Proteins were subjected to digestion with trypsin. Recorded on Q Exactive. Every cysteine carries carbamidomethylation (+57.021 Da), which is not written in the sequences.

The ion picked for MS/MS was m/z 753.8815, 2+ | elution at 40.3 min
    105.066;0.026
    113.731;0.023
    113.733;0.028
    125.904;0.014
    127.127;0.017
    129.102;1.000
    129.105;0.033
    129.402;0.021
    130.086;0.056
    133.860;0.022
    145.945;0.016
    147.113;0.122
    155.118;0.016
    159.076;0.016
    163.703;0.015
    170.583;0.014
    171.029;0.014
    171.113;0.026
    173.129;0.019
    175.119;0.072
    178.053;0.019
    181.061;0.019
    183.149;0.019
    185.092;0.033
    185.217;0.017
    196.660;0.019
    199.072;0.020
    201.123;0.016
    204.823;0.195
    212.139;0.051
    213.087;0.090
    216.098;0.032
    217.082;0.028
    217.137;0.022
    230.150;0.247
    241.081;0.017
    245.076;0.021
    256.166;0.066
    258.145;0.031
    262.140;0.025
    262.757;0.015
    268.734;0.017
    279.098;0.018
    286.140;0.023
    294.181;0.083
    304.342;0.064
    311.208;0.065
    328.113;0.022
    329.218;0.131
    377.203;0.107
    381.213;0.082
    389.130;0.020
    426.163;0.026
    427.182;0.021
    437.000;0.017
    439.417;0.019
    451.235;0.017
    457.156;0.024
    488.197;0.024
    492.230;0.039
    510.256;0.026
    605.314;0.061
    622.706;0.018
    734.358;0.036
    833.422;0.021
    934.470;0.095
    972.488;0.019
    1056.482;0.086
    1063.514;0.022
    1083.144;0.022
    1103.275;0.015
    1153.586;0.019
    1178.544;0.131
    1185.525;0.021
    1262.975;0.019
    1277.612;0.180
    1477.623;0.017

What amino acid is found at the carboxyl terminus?
Lysine, K.

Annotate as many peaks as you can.
y1-H2O	129.102
y1-NH3	130.086
y1	147.113
b2-H2O	212.139
b2	230.150
y2-H2O	258.145
b3-H2O	311.208
b3	329.218
y3	377.203
y4	492.230
y5	605.314
y6	734.358
y7	833.422
y8	934.470
y9	1063.514
y10	1178.544
y11	1277.612

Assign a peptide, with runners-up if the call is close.
  TKVDETVEIDTEK, probability 99%